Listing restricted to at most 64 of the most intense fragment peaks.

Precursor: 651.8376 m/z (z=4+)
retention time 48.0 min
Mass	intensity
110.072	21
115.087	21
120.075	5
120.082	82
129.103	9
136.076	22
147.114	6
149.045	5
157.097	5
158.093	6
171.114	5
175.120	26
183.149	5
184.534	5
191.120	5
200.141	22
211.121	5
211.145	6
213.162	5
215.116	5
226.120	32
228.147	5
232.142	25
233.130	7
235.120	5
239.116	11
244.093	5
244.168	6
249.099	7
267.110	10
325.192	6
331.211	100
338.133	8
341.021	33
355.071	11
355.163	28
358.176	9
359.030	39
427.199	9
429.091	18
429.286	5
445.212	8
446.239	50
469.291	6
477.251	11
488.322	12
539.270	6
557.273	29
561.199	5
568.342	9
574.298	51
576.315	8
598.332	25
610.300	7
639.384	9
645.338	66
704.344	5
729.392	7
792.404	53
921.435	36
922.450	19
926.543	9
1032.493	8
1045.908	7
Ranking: {"ARLQEKLSPPYSSPQEFAQDVGR selected as M+1": 0.85, "something unlisted": 0.15}
Modifications: none | Calculated monoisotopic mass: 2602.3140 Da | Matched intensity: 61% | Bonds covered: 12 of 22 | Protein match: Transcription intermediary factor 1-beta (TRIM28, Q13263) | Taxon: Homo sapiens | Precursor neutral mass: 2603.321 Da (M+1 peak)
Peak labels: 120.082 -> F immonium, 129.103 -> VG-CO internal, 136.076 -> Y immonium, 157.097 -> VG internal, 158.093 -> y1-NH3, 175.120 -> y1, 211.121 -> b2-NH3, 215.116 -> y2-NH3, 226.120 -> PQ internal, 228.147 -> b2, 232.142 -> y2, 244.093 -> QD internal, 331.211 -> y3, 355.163 -> PQE internal, 358.176 -> PPY internal, 445.212 -> SPPY internal, 446.239 -> y4, 469.291 -> b4, 557.273 -> y5-NH3, 574.298 -> y5, 598.332 -> b5, 645.338 -> y6, 729.392 -> b13 2+, 792.404 -> y7, 926.543 -> b8

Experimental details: Sample: Homo sapiens. The digesting enzyme was trypsin. Precursor fragmentation: HCD.